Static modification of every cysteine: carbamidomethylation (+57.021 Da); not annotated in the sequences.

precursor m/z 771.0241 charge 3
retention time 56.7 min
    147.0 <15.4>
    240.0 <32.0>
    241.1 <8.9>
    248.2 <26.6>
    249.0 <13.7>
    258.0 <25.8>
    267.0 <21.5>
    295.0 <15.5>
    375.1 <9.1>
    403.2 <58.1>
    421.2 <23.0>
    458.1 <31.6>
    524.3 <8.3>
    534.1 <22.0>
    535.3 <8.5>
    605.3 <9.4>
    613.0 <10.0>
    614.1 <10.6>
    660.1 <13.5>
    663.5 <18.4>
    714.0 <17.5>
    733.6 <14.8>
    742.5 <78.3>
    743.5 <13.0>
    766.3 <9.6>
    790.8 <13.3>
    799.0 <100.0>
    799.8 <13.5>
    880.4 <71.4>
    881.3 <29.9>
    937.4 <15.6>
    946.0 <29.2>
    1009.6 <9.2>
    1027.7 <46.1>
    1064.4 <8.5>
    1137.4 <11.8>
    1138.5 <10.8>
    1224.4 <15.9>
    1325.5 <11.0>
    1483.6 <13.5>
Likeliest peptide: EQYMYLGTTSGANENKFETK
Probability correct: 0.99
Alternatives: none in contention
Chemical formula: C100H151N25O36S
Matched intensity: 72%
Cleavages seen: 14 of 19
Source protein: Flavin reductase-like protein (HMPREF0389_01506, D6GTR7)
Protein positions: 88-107
Protein's organism: Filifactor alocis
Neutral mass: 2310.050 Da
Annotated peaks: 147.0: y1+ | 240.0: b2-H2O+ | 248.2: y2+ | 258.0: b2+ | 403.2: b3-H2O+ or y11-H2O+++ | 421.2: b3+ | 524.3: y4+ | 534.1: b4-H2O+ | 535.3: b4-H2O+ iso1 | 613.0: y11++ | 663.5: y12++ | 714.0: y13++ | 742.5: y14++ | 766.3: y6+ | 799.0: y15++ | 880.4: y16++ | 946.0: y17++ | 1009.6: y8+ | 1027.7: y18++ | 1137.4: y10+ | 1224.4: y11+ | 1325.5: y12+ | 1483.6: y14+

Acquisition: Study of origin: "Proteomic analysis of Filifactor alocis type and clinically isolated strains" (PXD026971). Taxonomy: Filifactor alocis. Experimental condition: material: cells; medium: fastidious anaerobe agar; time: 3 days; extract: tryptic digest (PreOmics iST). Digestion of the proteins employed trypsin. Note that the data were acquired on Orbitrap Fusion with HCD fragmentation. Fragment tolerance: 0.5 m/z.